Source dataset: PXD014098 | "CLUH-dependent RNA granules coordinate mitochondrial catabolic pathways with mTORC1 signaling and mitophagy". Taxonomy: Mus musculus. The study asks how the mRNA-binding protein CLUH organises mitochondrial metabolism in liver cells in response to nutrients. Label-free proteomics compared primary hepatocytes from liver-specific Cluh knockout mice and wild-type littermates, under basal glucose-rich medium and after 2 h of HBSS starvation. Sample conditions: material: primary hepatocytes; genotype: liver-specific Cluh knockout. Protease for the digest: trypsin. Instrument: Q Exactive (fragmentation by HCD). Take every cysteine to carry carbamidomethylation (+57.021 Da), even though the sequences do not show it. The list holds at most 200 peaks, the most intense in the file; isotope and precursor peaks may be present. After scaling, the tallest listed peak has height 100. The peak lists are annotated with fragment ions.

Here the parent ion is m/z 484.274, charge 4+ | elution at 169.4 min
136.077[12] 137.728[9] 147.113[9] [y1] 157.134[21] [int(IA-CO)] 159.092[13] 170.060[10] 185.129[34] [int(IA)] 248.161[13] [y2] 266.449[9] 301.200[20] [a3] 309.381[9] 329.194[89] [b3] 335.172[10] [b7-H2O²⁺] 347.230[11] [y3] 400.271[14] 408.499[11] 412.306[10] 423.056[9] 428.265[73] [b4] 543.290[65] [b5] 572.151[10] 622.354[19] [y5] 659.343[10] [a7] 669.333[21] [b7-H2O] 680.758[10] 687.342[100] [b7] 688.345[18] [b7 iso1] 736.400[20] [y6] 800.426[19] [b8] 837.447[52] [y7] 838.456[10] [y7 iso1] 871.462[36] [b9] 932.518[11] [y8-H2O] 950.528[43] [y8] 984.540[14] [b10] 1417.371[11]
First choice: RTAVDSGIALLTNFQVTK
Confidence: 99%
Chemical formula: C85H144N24O27
Matched intensity: 84%
Backbone bonds with an ion: 13 of 17
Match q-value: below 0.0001
Precursor neutral mass: 1933.067 Da
Residues the ladder does not order: R1-A3, S6-G7, F14-Q15